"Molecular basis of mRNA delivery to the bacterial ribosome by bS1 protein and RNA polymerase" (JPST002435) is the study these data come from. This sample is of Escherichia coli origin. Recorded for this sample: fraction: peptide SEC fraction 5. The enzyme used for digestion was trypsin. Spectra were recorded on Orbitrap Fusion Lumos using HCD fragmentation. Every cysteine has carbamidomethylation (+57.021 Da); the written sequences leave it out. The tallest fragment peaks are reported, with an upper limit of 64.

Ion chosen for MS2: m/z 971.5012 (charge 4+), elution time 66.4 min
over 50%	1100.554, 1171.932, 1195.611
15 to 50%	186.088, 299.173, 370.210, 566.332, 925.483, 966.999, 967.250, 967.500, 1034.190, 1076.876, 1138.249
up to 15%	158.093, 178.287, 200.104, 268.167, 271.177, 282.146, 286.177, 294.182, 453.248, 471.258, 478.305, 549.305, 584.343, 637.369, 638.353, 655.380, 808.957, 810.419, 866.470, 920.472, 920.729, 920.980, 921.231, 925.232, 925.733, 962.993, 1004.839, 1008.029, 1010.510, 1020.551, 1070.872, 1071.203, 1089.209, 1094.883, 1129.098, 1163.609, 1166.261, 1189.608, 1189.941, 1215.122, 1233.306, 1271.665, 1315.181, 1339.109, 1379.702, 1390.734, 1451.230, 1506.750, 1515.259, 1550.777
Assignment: NALATIAQAQE(+14.02)ESLGDNKPADDLLNLE(+14.02)GVDRDLAFK [0.75] or NALATIAQAQEE(+14.02)SLGDNKPADDLLNLE(+14.02)GVDRDLAFK [0.10] or other [0.15]
Positional isomers that this scan does not fully resolve.
Source protein: Transcription termination/antitermination protein NusA (nusA, P0AFF8)
Precursor neutral mass: 3881.976 Da
Peak assignments, taking the likeliest candidate: 294.182 y2; 478.305 y4; 1020.551 y9; 1163.609 y10; 1390.734 y12; 808.957 y14++; 866.470 y15++; 1008.029 y18++; 1129.098 y20++; 1215.122 y22++; 810.419 y22+++; 1271.665 y23++; 1315.181 y24++; 1379.702 y25++; 1451.230 y26++; 1515.259 y27++; 1010.510 y27+++; 1550.777 y28++; 1034.190 y28+++; 1076.876 y29+++; 1100.554 y30+++; 1138.249 y31+++; 1171.932 y32+++; 1195.611 y33+++; 1233.306 y34+++; 925.232 y34++++; 186.088 b2; 299.173 b3; 370.210 b4; 471.258 b5; 584.343 b6; 655.380 b7; 1506.750 y27-NH3++; 282.146 b3-NH3; 453.248 b5-H2O; 566.332 b6-H2O; 637.369 b7-H2O; 638.353 b7-NH3; 158.093 a2; 271.177 a3; 966.999 precursor-H2O++++; 967.250 precursor-NH3++++; 200.104 int(AQ); 268.167 int(LAT-H2O); 286.177 int(LAT); 925.483 y34++++ 13C; 925.733 y34++++ 13C2; 967.500 precursor-NH3++++ 13C